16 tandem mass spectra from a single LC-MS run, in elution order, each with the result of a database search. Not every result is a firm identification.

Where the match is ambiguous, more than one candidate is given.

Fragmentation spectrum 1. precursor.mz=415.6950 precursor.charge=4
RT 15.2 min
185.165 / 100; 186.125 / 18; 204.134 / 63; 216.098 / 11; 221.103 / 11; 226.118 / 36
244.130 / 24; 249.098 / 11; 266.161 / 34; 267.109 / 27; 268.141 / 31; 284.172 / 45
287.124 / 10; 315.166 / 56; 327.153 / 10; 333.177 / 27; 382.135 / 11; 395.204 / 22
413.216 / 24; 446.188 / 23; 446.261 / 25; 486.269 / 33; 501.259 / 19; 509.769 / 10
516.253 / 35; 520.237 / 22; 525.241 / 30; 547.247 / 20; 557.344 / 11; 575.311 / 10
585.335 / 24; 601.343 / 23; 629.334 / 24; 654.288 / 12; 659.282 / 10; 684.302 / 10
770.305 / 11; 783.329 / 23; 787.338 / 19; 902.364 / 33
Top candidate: VISGASDKDQMDEHK, strong
Ions assigned:
a2: 185.165
int(SGA): 216.098
y2-H2O: 266.161
y2: 284.172
int(DEH): 382.135
y3-H2O: 395.204
y3: 413.216
int(SDKD): 446.188
y5: 659.282
y6-NH3: 770.305
y6: 787.338
y7: 902.364

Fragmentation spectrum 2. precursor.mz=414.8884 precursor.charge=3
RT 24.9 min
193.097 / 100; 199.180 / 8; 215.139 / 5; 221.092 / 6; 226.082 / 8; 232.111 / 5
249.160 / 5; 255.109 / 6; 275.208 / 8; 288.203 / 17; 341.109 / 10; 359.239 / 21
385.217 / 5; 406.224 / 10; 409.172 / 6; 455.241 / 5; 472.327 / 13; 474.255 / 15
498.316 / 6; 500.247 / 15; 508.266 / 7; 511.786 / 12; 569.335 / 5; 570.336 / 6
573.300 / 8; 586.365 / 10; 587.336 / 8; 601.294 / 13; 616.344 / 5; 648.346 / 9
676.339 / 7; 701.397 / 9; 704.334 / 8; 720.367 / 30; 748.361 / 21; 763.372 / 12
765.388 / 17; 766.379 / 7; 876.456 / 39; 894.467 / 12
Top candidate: GYLDRDTFKK, moderate
Ions assigned:
a2: 193.097
b2: 221.092
y2: 275.208
int(LDR): 385.217
y7++: 455.241
int(LDRD): 500.247
y8++: 511.786

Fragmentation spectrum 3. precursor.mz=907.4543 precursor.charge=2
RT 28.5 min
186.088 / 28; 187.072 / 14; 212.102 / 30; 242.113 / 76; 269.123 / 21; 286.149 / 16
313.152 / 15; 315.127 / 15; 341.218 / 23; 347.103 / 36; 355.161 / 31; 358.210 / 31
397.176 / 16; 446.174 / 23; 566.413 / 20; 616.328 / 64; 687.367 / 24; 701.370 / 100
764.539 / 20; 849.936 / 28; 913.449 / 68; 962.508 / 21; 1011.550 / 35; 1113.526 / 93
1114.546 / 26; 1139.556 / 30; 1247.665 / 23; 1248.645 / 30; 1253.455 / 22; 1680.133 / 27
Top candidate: DAC(cam)VLVSRPDAAQQQR, strong
Ions assigned:
b2: 187.072
y2-NH3: 286.149
b3: 347.103
int(PDAA): 355.161
b4: 446.174
y6: 701.370
y15++: 849.936
y8: 913.449
b10: 1113.526
y10-NH3: 1139.556

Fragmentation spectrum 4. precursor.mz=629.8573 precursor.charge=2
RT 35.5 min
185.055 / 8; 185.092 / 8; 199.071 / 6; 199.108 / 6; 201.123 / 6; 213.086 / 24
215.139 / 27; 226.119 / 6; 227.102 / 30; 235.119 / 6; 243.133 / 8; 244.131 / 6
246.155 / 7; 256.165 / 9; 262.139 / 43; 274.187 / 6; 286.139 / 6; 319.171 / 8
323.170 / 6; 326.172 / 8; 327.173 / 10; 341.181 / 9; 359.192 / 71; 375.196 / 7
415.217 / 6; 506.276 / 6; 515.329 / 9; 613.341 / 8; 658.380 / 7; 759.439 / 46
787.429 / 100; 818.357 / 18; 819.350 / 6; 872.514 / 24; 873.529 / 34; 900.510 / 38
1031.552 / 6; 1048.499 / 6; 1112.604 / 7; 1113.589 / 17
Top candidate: RTLLSSELPDK, moderate
Ions assigned:
int(PD-CO): 185.092
int(LS): 201.123
int(PD): 213.086
int(TL): 215.139
int(EL): 243.133
y2-H2O: 244.131
y2: 262.139
int(LPD): 326.172
y3-H2O: 341.181
y3: 359.192
b6: 658.380
a7: 759.439
b7: 787.429
a8: 872.514
b8: 900.510
b10: 1112.604

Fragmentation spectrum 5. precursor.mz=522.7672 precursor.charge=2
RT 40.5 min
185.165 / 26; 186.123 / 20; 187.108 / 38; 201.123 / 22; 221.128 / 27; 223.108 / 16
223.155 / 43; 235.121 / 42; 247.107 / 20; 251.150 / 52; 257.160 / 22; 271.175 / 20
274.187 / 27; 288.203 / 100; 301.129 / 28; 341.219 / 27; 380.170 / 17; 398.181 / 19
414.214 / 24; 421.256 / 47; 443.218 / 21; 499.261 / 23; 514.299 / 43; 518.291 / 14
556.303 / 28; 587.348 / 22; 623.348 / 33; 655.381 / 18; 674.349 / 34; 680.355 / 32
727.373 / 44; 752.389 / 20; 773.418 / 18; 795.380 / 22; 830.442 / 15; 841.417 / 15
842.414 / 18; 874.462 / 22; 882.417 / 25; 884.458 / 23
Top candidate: AAEDALADLR, weak
Ions assigned:
y2-NH3: 271.175
y2: 288.203
y8-NH3++: 443.218
y5: 587.348
y7: 773.418
y8-H2O: 884.458

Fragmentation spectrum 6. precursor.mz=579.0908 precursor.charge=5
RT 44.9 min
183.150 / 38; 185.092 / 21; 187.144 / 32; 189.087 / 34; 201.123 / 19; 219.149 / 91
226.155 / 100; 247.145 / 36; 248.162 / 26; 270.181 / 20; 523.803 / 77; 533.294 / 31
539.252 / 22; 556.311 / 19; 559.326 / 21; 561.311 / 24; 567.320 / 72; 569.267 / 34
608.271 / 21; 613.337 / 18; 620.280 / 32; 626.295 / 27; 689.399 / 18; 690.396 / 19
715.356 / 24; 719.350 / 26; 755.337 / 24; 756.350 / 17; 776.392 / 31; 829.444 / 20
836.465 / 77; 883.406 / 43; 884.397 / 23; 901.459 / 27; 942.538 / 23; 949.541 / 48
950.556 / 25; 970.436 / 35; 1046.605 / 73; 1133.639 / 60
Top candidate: no confident match

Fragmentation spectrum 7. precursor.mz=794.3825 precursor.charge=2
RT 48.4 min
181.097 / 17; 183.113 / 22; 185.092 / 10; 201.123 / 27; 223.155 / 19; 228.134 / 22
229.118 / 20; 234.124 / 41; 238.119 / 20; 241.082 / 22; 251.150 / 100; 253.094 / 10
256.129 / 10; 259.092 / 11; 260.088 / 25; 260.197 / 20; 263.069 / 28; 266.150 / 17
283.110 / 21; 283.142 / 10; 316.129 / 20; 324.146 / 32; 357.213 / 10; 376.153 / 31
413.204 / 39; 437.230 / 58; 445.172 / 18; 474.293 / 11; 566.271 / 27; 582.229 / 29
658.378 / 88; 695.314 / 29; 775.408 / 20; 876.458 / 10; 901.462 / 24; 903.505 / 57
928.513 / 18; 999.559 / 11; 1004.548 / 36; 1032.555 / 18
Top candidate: SDGAEEAAAQVAALER, weak or LDM(ox)YFGADPSVEVK picked at isotope +1, very weak
Ions assigned (top candidate):
b3: 260.088
y6: 658.378
y9: 928.513
y10: 999.559

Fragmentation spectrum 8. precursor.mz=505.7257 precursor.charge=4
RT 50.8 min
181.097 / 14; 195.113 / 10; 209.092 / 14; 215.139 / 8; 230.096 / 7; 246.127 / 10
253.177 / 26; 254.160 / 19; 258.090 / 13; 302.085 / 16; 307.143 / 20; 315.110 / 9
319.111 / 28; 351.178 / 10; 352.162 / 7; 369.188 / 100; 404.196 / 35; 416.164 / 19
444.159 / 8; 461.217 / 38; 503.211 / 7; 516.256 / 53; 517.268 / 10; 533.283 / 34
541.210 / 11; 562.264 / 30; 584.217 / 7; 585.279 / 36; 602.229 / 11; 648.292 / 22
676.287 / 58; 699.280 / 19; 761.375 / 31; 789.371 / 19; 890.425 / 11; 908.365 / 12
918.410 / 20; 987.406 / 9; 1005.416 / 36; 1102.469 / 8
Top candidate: no confident match

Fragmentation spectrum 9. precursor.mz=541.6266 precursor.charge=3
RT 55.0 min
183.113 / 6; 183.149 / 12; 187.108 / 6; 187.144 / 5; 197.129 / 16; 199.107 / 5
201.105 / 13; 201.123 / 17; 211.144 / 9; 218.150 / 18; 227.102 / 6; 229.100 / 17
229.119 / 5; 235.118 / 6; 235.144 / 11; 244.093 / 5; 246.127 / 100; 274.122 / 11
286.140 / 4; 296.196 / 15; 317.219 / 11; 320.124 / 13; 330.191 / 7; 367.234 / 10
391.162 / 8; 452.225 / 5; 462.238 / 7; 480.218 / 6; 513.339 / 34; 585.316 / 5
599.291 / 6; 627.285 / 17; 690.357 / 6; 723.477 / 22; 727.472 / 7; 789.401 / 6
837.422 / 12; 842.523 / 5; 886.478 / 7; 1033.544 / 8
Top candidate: C(cam)LFGDAVHPIPVVAK, moderate
Ions assigned:
int(PI-CO): 183.149
int(PV): 197.129
y2-NH3: 201.123
int(PI): 211.144
y2: 218.150
int(HP): 235.118
int(GDA): 244.093
a2: 246.127
b2: 274.122
int(DAV): 286.140
int(PVV): 296.196
y3: 317.219
int(FGD): 320.124
int(PVVA): 367.234
int(FGDA): 391.162
y5: 513.339
y7: 723.477

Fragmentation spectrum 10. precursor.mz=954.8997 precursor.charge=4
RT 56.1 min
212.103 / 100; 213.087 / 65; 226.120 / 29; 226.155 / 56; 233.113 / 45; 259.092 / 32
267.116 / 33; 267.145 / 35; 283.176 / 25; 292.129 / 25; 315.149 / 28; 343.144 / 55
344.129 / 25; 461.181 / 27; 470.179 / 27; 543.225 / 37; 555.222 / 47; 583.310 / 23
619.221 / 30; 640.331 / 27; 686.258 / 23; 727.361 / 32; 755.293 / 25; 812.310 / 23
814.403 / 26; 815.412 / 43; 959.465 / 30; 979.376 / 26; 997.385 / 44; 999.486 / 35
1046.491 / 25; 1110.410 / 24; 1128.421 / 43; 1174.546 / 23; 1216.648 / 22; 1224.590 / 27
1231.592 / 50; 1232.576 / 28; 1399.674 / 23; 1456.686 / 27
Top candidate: unassigned

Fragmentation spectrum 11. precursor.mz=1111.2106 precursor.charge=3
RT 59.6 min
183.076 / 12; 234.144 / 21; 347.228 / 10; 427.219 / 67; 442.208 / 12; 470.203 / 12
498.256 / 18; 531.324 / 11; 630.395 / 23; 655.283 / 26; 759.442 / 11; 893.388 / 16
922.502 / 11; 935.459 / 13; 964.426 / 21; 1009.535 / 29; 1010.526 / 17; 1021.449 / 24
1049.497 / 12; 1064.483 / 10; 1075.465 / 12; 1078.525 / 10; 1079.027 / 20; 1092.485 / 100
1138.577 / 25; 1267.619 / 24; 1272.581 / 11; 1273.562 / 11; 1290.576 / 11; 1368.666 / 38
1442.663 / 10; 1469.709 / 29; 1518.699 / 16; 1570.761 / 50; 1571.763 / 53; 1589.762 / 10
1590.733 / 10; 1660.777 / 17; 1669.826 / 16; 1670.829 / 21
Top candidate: no peptide assigned

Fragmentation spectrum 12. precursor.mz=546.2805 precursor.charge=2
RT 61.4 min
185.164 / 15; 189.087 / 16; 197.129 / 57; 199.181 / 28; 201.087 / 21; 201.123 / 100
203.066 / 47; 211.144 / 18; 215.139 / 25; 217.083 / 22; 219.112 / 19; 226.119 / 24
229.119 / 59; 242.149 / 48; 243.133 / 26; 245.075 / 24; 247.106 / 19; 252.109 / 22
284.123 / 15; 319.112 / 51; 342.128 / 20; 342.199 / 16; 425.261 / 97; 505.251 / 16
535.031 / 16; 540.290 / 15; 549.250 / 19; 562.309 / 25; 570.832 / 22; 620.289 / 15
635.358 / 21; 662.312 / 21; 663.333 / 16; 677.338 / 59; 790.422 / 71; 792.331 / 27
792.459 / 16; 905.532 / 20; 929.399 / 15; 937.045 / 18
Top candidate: no reliable match

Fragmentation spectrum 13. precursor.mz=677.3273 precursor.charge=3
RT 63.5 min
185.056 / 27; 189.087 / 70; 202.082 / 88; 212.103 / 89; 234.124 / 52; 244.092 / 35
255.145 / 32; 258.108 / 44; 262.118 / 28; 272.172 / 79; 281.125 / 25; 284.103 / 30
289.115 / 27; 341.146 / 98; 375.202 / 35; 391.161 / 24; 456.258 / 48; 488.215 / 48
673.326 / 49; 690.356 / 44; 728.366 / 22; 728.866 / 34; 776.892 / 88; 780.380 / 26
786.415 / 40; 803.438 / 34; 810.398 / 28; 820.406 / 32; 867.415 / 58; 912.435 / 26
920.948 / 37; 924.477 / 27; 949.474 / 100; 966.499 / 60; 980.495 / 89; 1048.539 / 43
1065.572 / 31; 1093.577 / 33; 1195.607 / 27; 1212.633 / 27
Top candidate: not identified

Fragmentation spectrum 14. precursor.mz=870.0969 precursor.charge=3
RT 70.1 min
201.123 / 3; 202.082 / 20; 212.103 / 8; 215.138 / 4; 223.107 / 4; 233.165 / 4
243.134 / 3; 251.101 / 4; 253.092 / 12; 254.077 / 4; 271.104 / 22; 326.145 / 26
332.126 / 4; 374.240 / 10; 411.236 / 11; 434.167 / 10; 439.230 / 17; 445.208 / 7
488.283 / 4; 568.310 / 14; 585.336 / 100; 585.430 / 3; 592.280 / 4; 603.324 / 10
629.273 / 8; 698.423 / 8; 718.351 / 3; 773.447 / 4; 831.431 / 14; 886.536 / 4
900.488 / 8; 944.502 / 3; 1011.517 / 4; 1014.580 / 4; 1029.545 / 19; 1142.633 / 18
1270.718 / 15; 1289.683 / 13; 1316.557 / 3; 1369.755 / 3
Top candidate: no confident match

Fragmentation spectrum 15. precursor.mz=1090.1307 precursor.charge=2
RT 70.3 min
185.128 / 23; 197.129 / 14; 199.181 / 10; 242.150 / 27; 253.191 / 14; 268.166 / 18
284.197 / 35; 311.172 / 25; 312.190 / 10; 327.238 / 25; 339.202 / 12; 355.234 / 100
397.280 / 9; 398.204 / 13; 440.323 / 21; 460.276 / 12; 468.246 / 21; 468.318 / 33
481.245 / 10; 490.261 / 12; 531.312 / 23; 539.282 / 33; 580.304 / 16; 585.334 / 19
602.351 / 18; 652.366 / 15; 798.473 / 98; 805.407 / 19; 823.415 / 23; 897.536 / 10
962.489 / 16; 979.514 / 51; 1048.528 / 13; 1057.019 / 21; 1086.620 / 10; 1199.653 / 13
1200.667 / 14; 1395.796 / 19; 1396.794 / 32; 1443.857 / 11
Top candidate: unknown

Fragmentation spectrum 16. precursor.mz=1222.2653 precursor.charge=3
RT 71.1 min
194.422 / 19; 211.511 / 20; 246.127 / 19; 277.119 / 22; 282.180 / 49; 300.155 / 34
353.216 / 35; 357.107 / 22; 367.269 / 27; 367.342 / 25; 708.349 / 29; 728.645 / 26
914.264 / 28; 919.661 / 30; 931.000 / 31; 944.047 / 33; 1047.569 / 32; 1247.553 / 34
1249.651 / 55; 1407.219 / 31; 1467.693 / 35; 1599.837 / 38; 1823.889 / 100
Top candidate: unknown

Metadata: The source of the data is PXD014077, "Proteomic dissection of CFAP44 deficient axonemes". The sample was prepared from Leishmania mexicana MHOM/GT/2001/U1103. Recorded for this sample: strain: MHOM/GT/2001/U1103 Cas9 T7; material: flagellar skeletons (axonemes) of promastigotes; genotype: parental (Cas9 T7); extract: detergent- and salt-insoluble flagellar skeleton fraction. Digestion was done with trypsin. The fragmentation method was HCD, and the measurements were made on Q Exactive.